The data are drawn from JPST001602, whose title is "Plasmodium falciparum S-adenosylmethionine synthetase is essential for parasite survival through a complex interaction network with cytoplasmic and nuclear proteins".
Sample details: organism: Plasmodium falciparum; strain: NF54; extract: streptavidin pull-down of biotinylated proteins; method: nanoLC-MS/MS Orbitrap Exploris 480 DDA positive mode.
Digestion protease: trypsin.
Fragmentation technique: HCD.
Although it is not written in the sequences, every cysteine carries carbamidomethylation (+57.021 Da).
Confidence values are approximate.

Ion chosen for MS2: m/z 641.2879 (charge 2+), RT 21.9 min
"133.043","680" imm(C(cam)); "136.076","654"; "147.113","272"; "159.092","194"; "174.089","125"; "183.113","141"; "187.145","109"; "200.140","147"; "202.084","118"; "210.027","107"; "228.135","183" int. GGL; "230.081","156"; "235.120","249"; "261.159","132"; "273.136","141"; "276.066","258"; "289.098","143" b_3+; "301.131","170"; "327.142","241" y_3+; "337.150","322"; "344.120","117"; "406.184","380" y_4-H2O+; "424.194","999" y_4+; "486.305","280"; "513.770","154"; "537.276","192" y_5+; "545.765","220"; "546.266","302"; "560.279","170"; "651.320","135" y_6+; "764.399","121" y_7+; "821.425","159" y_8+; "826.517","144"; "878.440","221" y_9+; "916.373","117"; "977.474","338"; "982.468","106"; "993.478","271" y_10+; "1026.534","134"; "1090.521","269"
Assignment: GACDGGLNIPHGN [very high, 99%]
Molecular formula: C51H80N18O19S | Calculated monoisotopic mass: 1280.5568 Da | Precursor error: +3.5 ppm | Intensity explained: 40% | Neutral mass: 1280.561 Da | Cleavage: one end was not made by the enzyme | Residues the ladder does not order: G1-C3, H11-N13